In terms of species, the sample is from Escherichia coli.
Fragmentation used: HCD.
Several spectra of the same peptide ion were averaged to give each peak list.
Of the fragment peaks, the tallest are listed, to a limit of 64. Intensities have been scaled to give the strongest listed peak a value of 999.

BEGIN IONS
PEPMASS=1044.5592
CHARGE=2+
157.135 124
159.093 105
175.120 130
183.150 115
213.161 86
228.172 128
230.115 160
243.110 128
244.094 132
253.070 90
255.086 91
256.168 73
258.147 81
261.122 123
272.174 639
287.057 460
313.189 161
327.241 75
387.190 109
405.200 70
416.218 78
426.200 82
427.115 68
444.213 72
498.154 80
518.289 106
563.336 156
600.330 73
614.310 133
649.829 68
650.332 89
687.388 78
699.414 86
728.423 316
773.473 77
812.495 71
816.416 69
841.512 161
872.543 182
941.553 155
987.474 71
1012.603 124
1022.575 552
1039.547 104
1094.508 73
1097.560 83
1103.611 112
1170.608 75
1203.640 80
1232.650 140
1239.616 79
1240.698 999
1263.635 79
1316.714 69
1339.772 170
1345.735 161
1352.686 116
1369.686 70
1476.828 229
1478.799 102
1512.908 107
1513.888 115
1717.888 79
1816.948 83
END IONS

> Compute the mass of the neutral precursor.
Neutral mass: 2087.104 Da; formula: (m/z − 1.00728) × 2.

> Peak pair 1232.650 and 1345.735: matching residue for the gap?
The peaks are 113.085 apart, matching leucine or isoleucine (L/I) with residue mass 113.084.

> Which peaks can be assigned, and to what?
405.20 y3; 518.29 y4; 728.42 y6; 841.51 y7; 1103.61 y9; 1232.65 y10; 1345.74 y11; 1717.89 y15; 1816.95 y16; 258.15 y2-H2O; 387.19 y3-H2O

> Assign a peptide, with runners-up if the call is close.
1. VK(+43.99)VGDTVIEFDLPLLEEK (0.99)

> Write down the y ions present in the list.
y3, y4, y6, y7, y9, y10, y11, y15 and y16.

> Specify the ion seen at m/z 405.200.
m/z 405.200 = y3; the last 3 residues (EEK), charge 1+.